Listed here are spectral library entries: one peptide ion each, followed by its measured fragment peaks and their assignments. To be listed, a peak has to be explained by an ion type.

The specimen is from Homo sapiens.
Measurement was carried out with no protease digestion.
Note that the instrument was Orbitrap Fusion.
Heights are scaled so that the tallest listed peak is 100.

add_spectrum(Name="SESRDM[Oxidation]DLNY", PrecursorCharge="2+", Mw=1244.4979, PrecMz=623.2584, peakList=[(136.076, 46.24, "imm Y"), (182.081, 8.50, "y1"), (189.087, 15.71, "a2"), (217.082, 8.44, "b2"), (279.098, 10.45, "y2-NH3"), (296.125, 3.99, "y2"), (419.155, 3.29, "b7²⁺"), (557.234, 5.17, "b5-H2O"), (575.244, 3.15, "b5"), (722.281, 4.68, "b6"), (773.307, 51.51, "b7-CH4SO"), (837.306, 100.00, "b7"), (886.391, 14.07, "b8-CH4SO"), (950.396, 18.30, "b8"), (1000.437, 10.72, "b9-CH4SO"), (1064.432, 13.51, "b9")])
Probability: 0.99

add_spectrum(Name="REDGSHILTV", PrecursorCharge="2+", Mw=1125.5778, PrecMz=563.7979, peakList=[(110.071, 11.99, "imm H"), (187.144, 2.46, "int(LT-CO)"), (215.139, 5.13, "int(LT)"), (219.134, 8.29, "y2"), (314.209, 1.58, "y3-H2O"), (332.644, 8.04, "b6-H2O²⁺"), (341.649, 81.49, "b6²⁺"), (398.192, 26.22, "b7²⁺"), (401.179, 7.46, "b3"), (454.734, 6.95, "b8²⁺"), (496.252, 12.27, "b9-H2O²⁺"), (517.236, 3.66, "a5"), (527.220, 5.70, "b5-H2O"), (545.232, 23.07, "b5"), (654.296, 15.21, "a6"), (664.282, 2.10, "b6-H2O"), (665.265, 3.09, "b6-NH3"), (682.291, 100.00, "b6"), (767.380, 18.23, "a7"), (795.375, 15.59, "b7"), (880.463, 5.42, "a8"), (908.463, 4.35, "b8"), (952.471, 3.63, "y9-H2O")])
Probability: 0.99